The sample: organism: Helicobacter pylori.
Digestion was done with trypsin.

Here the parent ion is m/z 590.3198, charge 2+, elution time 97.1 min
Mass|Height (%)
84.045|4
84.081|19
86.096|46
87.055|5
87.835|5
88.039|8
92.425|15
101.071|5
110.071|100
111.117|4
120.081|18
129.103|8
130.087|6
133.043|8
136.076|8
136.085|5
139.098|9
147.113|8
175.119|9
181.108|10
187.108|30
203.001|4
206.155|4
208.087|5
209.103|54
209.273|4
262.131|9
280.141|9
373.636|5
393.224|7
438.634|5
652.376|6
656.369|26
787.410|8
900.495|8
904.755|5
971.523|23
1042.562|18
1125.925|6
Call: HAALMPAELAR
ID confidence: 99%
Modifications: none
Chemical formula: C51H86N16O14S
Calculated mass: 1178.6230 Da
Error: +1.7 ppm
Share of listed intensity explained: 62%
Bonds covered: 6 of 10
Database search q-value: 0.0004
Neutral mass: 1178.625 Da
Order not shown by the fragments: P6-A10
Fragment assignments: {"y1": 175.12, "y6": 656.37, "y7": 787.41, "y8": 900.50, "y9": 971.52, "y10": 1042.56, "b2": 209.10, "b3": 280.14, "b4": 393.22, "b3-H2O": 262.13, "a2": 181.11, "imm E-H2O": 84.05, "imm L/I": 86.10, "imm H": 110.07}